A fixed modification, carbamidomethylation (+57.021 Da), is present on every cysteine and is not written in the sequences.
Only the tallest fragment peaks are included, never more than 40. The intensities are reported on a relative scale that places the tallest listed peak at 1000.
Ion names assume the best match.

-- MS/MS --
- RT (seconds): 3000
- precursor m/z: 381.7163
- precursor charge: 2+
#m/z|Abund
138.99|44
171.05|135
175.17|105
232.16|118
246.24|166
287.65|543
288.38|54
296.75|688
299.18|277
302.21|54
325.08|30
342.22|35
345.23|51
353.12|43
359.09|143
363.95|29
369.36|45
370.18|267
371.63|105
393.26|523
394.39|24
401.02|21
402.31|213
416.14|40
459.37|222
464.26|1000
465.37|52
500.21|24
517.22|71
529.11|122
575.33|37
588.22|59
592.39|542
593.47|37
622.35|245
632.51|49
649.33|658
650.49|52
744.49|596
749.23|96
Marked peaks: 171.05 (b_2); 175.17 (y_1); 246.24 (y_2); 296.75 (y_5 2+); 299.18 (b_3); 342.22 (a_4); 353.12 (b_4-NH3); 370.18 (b_4); 393.26 (y_3); 394.39 (y_3 iso1); 464.26 (y_4); 465.37 (y_4 iso1); 500.21 (b_5-NH3); 517.22 (b_5); 575.33 (y_5-NH3); 588.22 (b_6); 592.39 (y_5); 593.47 (y_5 iso1); 649.33 (y_6); 650.49 (y_6 iso1)
Proposed sequence: IGQAFAR - 0.99
Formula: C34H55N11O9 | Calculated monoisotopic mass: 761.4184 Da | Precursor error: -0.5 ppm | Cleavages seen: 6 of 6 | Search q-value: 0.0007 | Organism: Trichonephila clavipes | Measured neutral mass: 761.418 Da

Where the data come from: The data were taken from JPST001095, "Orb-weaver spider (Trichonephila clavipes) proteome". The sample under study is from Trichonephila clavipes. Proteomic characterisation of dragline silk from the orb-weaver spider Trichonephila clavipes. Three silk samples were each injected twice; there are no experimental groups. Conditions of this sample: material: dragline silk. The sample was digested using trypsin. Measured on LTQ Orbitrap. Low-resolution MS/MS; allow 0.5 m/z on fragment masses.